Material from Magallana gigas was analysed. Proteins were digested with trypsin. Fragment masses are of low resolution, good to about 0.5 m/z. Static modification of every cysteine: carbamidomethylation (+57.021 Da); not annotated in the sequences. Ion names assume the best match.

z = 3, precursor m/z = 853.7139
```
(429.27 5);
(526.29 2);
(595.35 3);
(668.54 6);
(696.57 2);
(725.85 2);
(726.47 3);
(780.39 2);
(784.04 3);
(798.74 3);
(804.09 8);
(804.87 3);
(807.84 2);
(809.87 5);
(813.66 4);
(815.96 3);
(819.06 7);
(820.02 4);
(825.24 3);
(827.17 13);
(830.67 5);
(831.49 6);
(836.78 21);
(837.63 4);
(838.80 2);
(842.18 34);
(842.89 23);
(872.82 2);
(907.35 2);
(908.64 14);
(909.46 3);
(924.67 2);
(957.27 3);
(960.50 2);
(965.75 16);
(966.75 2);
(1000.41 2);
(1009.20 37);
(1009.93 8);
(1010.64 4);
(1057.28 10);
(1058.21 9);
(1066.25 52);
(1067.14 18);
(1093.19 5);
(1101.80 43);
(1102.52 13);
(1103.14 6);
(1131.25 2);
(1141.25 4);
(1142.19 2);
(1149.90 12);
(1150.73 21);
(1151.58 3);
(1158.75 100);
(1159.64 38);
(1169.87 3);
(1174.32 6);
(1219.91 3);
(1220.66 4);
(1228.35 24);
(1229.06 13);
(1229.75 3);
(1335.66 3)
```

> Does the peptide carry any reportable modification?
No, none to report.

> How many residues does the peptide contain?
It contains 22 residues.

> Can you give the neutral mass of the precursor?
Taking the proton mass 1.00728 off the m/z and then multiplying by 3 gives 2558.120 Da.

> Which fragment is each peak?
y11 = 1335.66 | y11 2+ = 668.54 | y12 2+ = 725.85 | y14 2+ = 827.17 | y15 2+ = 908.64 | y16 2+ = 965.75 | y17 2+ = 1009.20 | y18 2+ = 1066.25 | y19 2+ = 1101.80 | y20 2+ = 1158.75 | b4 = 429.27 | b8 = 907.35 | y20-H2O 2+ or y20-NH3 2+ = 1149.90

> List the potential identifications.
- NENANSNYTTDFIEHLFSEEGK	99%

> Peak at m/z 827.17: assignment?
The ion at m/z 827.17 is y14 2+, corresponding to the last 14 residues (TTDFIEHLFSEEGK), charge 2+.

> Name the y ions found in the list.
y11, y12, y14, y15, y16, y17, y18, y19 and y20.

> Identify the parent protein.
ATP-dependent 6-phosphofructokinase (A0A8W8NW87), residues 681 to 702; it is shared, with other genes numbering 2.

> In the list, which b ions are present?
b4 and b8.